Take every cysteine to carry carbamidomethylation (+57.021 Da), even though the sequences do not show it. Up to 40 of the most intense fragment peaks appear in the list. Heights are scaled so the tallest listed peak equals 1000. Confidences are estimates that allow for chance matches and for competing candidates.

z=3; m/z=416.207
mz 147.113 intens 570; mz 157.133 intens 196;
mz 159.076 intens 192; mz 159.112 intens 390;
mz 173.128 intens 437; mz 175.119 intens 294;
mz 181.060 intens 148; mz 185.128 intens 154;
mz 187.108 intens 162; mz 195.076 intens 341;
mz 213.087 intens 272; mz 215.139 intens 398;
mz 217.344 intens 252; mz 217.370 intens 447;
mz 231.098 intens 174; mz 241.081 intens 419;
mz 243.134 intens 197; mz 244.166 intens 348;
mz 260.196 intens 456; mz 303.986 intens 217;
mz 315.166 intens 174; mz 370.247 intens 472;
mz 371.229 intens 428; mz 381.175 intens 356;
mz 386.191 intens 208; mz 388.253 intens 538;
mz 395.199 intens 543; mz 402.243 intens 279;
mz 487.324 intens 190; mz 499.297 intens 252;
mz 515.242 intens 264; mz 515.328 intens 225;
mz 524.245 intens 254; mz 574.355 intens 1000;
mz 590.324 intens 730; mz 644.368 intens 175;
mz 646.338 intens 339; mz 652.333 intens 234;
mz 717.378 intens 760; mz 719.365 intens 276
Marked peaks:
147.113	y1
395.199	y7++
244.166	y2
652.333	y6
386.191	y7-H2O++
Ranked matches:
* ENTLHSYGTPK, very likely, 90%
Chemical formula: C54H83N15O19
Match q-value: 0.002
Species: Bos taurus

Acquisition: Material from Bos taurus was analysed. Sample details: material: hypothalamic arcuate nucleus. The proteins had been digested by trypsin. Spectra were recorded on Q Exactive HF using HCD fragmentation.